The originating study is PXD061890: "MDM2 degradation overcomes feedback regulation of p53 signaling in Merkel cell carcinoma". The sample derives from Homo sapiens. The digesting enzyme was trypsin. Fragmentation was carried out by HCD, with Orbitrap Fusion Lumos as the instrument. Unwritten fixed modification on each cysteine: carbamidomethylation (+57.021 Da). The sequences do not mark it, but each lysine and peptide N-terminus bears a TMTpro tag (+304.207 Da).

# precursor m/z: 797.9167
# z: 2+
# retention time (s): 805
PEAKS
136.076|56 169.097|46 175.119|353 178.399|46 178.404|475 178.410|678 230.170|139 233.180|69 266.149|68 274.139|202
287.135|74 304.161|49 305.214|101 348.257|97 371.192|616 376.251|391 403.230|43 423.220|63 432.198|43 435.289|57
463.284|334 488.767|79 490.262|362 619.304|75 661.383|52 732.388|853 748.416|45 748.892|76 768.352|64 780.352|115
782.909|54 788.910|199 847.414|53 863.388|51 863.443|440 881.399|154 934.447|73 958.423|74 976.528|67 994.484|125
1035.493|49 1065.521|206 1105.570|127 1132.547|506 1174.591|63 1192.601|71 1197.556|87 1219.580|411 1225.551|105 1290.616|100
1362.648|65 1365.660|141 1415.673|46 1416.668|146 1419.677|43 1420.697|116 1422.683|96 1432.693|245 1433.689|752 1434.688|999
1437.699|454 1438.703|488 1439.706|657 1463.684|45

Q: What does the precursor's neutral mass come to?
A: 1593.819 Da. Working: subtract the proton mass 1.00728 from the m/z, then multiply by 2.

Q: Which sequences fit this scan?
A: ASPTSDIESVER [confident, 99%]

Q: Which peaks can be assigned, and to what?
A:
- 732.388: y6
- 1132.547: y10
- 863.443: b6
- 1219.580: y11
- 376.251: b1
- 490.262: y4
- 175.119: y1
- 463.284: b2
- 788.910: parent-18^2+
- 1105.570: b8
- 305.214: cleaved tag
- 348.257: a1
- 619.304: y5
- 287.135: y2-17
- 934.447: y8
- 1192.601: b9
- 976.528: b7
- 1174.591: b9-18
- 435.289: a2
- 847.414: y7
- 661.383: b4
- 1035.493: y9
- 304.161: y2
- 748.416: b5
- 403.230: y3

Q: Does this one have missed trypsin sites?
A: Missed cleavages: none.

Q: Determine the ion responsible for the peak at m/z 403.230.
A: The peak at m/z 403.230 is assigned to y3, which represents the last 3 residues (VER), charge 1+.

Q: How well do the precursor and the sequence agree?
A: +1.1 ppm, based on a calculated m/z of 797.9158.